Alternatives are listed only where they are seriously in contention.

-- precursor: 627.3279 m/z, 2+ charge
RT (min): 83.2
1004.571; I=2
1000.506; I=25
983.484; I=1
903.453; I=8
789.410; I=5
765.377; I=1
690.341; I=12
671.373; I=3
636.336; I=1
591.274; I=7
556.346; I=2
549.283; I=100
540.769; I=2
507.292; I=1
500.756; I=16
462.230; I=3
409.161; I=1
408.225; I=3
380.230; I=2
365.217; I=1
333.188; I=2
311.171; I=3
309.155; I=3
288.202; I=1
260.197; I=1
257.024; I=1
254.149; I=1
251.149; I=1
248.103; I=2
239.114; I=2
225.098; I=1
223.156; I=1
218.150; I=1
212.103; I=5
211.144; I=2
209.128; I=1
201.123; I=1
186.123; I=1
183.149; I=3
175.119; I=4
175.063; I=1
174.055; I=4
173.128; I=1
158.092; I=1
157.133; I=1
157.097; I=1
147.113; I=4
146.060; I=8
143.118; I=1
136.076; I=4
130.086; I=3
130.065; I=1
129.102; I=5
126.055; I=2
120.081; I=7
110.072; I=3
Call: [Carbamyl]-LPPNVVEESAR (confident, 99%)
Theoretical neutral mass: 1252.6412 Da | Share of listed intensity explained: 74% | Taxon: Homo sapiens | Measured neutral mass: 1252.641 Da
Ions assigned: y10^2+ (549.283), y9 (1000.506), y9^2+ (500.756), y6 (690.341), y8 (903.453), y5 (591.274), a1 (129.102), y7 (789.410), int PN (212.103), y1 (175.119), int PNV (311.171), int PPNV (408.225), y4 (462.230), int PPN (309.155), y3 (333.188), y10-NH3^2+ (540.769), b2 (254.149), b1 (157.097), int PPNVV (507.292), int PPNVVE (636.336), y9-NH3 (983.484), y1-NH3 (158.092)

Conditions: The sample was sourced from Homo sapiens. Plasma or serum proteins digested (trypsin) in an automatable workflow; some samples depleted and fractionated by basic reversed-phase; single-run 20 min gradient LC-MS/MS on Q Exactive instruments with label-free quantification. Experimental condition: extract: depleted plasma, basic reversed-phase peptide fraction; fraction: 4. The enzyme used for digestion was trypsin. Fragmentation = HCD.